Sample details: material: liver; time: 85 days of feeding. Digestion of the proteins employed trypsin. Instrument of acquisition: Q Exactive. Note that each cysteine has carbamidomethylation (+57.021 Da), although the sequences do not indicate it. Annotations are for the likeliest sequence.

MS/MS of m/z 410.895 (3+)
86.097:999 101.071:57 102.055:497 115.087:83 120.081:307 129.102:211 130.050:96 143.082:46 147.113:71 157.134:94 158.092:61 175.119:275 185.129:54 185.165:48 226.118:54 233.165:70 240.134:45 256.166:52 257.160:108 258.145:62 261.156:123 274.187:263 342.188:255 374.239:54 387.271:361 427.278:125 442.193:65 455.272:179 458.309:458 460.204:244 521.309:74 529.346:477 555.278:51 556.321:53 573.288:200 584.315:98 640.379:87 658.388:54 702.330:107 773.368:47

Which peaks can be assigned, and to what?
y1 +R 175.119 | y2 +V 274.187 | y3 +L 387.271 | y4 +A 458.309 | y5 +A 529.346 | y6 +E 658.388 | b2 +KE 258.145 | b4 +SD 460.204 | b5 +L 573.288 | b6 +E 702.330 | b7 +A 773.368 | y1-NH3 158.092 | y2-NH3 257.160 | y6-H2O 640.379 | b2-H2O 240.134 | b4-H2O 442.193 | b5-H2O 555.278 | AA-CO internal 115.087 | AA internal 143.082 | AL-CO internal 157.134 | AL internal 185.129 | AAL internal 256.166 | imm(L/I) 86.097 | imm(E) 102.055

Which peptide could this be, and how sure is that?
KESDLEAALVR
Posterior probability: 99%

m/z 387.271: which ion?
What appears at m/z 387.271 is y3, namely the last 3 residues (LVR), charge 1+.